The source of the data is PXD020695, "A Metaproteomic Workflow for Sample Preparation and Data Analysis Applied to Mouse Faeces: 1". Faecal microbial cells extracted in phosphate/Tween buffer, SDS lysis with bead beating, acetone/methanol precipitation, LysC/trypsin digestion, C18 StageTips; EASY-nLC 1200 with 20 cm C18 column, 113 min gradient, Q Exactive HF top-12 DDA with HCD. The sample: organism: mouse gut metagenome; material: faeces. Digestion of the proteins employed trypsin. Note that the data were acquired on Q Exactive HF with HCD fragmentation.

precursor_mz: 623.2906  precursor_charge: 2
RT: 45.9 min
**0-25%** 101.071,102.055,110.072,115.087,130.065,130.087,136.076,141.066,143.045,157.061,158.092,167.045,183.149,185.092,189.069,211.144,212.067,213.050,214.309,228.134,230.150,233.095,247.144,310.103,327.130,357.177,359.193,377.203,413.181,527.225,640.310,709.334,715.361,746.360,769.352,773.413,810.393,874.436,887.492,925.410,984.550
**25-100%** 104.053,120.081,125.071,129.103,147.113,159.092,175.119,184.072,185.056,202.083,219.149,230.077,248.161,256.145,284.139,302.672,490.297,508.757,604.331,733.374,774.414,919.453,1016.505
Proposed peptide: NDPWENIETK
Match probability: 99%
Mods: none
Matched intensity: 60%
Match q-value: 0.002
Precursor neutral mass: 1244.567 Da
Marked peaks:
mz,ion
102.055,immonium E
129.103,y1-H2O
130.087,y1-NH3
147.113,y1
159.092,immonium W
202.083,a2
212.067,b2-H2O
213.050,b2-NH3
228.134,internal NI
230.077,b2
230.150,y2-H2O
248.161,y2
256.145,internal PW-CO
284.139,internal PW
302.672,y5++
310.103,b3-NH3
327.130,b3
357.177,internal ENI
359.193,y3-H2O
377.203,y3
413.181,internal PWE
508.757,y8++
527.225,internal PWEN
604.331,y5
640.310,internal PWENI
715.361,y6-H2O
733.374,y6
769.352,internal PWENIE
919.453,y7
1016.505,y8